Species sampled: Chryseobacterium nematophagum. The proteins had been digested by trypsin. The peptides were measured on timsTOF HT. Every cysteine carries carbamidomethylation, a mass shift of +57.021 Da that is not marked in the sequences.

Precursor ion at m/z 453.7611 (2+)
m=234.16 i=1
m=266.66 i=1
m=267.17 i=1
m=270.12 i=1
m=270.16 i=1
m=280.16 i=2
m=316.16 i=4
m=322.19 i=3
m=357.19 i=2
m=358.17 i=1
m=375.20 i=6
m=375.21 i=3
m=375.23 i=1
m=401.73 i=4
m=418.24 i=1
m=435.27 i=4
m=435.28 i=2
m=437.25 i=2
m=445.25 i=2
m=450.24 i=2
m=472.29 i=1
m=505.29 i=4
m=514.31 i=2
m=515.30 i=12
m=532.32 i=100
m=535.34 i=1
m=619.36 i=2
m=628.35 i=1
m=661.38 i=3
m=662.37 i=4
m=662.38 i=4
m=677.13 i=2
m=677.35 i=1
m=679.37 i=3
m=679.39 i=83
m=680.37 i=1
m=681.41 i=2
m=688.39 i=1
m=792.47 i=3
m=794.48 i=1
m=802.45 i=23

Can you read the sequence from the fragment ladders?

The precursor at m/z 453.7611 with charge 2+ has a neutral mass of 905.508 Da.

Take water plus a proton (19.018) as the start and read the y series from the C-terminus:
y2 322.19: +303.17 = a gap that may be F + R (this step gives no order)
y3 435.27: +113.08 = L/I
y4 532.32: +97.05 = P
y5 679.39: +147.07 = F
y6 792.47: +113.08 = L/I
Delta (MH+ - last y): 114.04 = N

Sequence with mass gaps: NLFPL<303.17>. Leu and Ile weigh the same, so both are written L.

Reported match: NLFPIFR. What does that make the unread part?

Gap 303.17 -> FR (303.170)
Whole peptide: calculated 905.512 Da, measured 905.508.

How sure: good, 90%
Fragment matches:
322.19	y2 +FR
435.27	y3 +I
532.32	y4 +P
266.66	y4^2
679.39	y5 +F
792.47	y6 +L
375.20	b3 +NLF
418.24	y3-NH3
515.30	y4-NH3
662.37	y5-NH3
357.19	b3-H2O
358.17	b3-NH3
445.25	precursor-NH3^2